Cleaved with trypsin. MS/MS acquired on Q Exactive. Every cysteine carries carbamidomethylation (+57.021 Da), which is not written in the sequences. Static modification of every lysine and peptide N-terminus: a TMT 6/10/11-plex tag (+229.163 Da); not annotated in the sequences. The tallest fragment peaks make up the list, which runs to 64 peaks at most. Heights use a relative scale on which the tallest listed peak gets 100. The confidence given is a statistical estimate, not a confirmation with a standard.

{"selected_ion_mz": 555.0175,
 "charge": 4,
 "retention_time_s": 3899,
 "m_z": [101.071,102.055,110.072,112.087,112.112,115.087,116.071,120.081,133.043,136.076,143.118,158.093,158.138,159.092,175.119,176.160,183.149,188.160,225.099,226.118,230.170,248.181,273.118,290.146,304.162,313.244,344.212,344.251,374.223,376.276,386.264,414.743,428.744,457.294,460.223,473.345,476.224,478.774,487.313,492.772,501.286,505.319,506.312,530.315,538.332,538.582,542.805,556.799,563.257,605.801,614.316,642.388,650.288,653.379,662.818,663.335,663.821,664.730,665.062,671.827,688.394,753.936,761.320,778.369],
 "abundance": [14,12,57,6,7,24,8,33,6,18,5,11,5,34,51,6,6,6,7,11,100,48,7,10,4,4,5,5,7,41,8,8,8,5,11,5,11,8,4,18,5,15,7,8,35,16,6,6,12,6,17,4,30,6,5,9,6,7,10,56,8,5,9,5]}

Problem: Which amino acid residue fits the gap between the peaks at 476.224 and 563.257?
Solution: Difference 87.033, in line with serine (S) (residue mass 87.032).

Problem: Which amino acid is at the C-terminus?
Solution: R (arginine).

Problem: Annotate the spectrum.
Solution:
- 175.119: y1 +R
- 290.146: y2 +D
- 476.224: y3 +W
- 563.257: y4 +S
- 650.288: y5 +S
- 428.744: b4(2+)
- 492.772: b5(2+) +Q
- 556.799: b6(2+) +Q
- 614.316: b7(2+) +D
- 671.827: b8(2+) +D
- 158.093: y1-17
- 273.118: y2-17
- 761.320: y6-17
- 505.319: b2-18
- 605.801: b7-17(2+)
- 662.818: b8-18(2+)
- 226.118: int PQ
- 101.071: Q immonium
- 110.072: H immonium
- 112.087: R-17 immonium
- 120.081: F immonium
- 159.092: W immonium
- 230.170: intact tag

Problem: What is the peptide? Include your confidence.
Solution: RHFWQQDDPQSSWDR - 99%

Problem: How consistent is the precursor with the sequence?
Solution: The error is +2.6 ppm relative to the theoretical m/z of 555.0160.